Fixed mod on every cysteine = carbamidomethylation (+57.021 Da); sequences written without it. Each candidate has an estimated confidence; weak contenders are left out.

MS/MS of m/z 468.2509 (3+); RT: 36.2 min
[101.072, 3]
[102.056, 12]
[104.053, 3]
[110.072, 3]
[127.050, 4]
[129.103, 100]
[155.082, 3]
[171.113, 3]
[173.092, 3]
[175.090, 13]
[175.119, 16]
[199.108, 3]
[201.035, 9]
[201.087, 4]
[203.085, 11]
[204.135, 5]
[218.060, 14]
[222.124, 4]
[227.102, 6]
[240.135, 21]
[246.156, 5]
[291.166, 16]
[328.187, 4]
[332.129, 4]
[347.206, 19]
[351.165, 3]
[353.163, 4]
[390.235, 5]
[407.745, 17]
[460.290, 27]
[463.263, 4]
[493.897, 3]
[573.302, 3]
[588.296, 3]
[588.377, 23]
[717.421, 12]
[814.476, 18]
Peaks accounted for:
m/z 175.119: y1 +R
m/z 246.156: y2 +A
m/z 347.206: y3 +T
m/z 460.290: y4 +L
m/z 588.377: y5 +K
m/z 717.421: y6 +E
m/z 814.476: y7 +P
m/z 407.745: y7++
m/z 573.302: y10++ +MAE
m/z 463.263: y8-H2O++
m/z 240.135: b2-H2O
m/z 102.056: a1
m/z 155.082: internal-TA-H2O
m/z 173.092: internal-TA
m/z 175.090: internal-MA-CO
m/z 199.108: internal-EP-CO
m/z 201.087: internal-AE
m/z 203.085: internal-MA
m/z 227.102: internal-EP
m/z 332.129: internal-MAE
m/z 104.053: imm. M
First choice: EKMAEPEKLTAR, 99%
Formula: C59H103N17O20S
Calculated mass: 1401.7286 Da
Error: +1.6 ppm
Share of listed intensity explained: 55%
Bond coverage: 8 of 11
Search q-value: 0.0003
Observed mass: 1401.731 Da
Order not shown by the fragments: E1-K2, M3-E5

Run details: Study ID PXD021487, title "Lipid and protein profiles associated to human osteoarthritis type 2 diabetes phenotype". Origin (species): Homo sapiens. The sample: material: cartilage; clinical group: osteoarthritis. The protease used was trypsin. Acquisition: HCD on Q Exactive.